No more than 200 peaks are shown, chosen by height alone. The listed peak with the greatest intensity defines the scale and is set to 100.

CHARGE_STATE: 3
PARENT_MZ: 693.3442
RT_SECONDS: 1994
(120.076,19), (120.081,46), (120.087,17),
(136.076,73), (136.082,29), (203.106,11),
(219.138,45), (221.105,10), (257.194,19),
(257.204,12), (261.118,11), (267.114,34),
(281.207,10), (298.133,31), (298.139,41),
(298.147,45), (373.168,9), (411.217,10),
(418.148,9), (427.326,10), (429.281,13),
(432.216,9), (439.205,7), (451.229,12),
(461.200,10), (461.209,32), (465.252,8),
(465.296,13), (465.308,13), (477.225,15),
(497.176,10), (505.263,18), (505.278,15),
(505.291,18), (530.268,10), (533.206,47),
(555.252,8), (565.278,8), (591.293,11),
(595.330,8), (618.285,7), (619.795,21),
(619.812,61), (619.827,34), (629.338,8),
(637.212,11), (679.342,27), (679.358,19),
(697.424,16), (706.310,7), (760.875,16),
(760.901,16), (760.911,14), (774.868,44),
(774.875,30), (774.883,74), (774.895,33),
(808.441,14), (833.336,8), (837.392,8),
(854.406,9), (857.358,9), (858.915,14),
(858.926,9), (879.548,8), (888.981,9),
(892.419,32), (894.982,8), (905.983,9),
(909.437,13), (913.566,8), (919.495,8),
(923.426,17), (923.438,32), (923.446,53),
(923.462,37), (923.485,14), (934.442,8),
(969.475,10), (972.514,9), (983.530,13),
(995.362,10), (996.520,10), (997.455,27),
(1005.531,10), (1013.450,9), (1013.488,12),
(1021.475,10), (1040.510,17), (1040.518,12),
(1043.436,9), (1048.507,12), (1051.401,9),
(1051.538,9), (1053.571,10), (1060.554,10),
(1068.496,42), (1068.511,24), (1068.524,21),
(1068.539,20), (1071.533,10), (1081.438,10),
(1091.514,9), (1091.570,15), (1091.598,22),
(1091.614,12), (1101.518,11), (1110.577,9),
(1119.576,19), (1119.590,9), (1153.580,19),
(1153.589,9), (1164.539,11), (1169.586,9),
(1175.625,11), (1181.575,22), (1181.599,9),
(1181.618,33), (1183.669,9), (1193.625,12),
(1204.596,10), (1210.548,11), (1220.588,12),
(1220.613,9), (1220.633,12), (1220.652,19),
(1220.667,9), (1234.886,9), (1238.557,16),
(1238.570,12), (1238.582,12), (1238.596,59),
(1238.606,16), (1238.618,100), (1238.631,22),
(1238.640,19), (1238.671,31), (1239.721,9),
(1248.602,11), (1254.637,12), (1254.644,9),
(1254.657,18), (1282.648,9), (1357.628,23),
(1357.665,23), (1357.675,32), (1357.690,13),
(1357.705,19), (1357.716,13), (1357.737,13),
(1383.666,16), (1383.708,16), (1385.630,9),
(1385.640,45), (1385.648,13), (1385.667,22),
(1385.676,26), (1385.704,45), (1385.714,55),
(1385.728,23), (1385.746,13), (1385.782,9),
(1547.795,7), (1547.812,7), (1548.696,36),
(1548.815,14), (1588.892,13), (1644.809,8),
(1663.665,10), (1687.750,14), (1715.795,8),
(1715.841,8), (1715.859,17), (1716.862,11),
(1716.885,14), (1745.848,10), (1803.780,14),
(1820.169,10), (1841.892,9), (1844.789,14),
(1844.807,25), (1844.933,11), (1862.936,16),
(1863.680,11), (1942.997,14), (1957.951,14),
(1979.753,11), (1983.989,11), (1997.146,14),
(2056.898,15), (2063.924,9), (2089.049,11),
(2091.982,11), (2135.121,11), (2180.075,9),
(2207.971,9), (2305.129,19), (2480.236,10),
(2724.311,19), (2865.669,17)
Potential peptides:
* HEATLRCWALGFYPAEIT | 99%
Modifications: none
Molecular formula: C96H140N24O26S
Calculated monoisotopic mass: 2077.0091 Da
Precursor error: +0.8 ppm
Intensity explained: 16%
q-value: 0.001
Ion assignments:
120.081	imm(F)
136.076	imm(Y)
267.114	b2
439.205	b4
530.268	y5
591.293	b10++
619.812	b11++
774.875	b13++
858.915	b15++
923.438	b16++
969.475	a8
997.455	b8
1040.510	a9
1068.511	b9
1153.589	a10
1164.539	b10-NH3
1181.575	b10
1220.588	b11-H2O
1238.606	b11
1357.675	a12
1385.676	b12
1548.696	b13
1716.885	b15

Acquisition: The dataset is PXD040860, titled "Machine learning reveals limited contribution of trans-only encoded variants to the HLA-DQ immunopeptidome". The sample comes from Homo sapiens. Sample conditions: run type: fraction series; strain: IHW09004; material: HLA-homozygous B lymphoblastoid cells; medium: RPMI with 15% fetal bovine serum and sodium pyruvate; extract: HLA-DQ-bound peptides (SPVL3 antibody affinity eluate); fraction: RP-HPLC fraction 26. The experiment did not involve protease digestion of the sample. Spectrometer: TripleTOF 5600.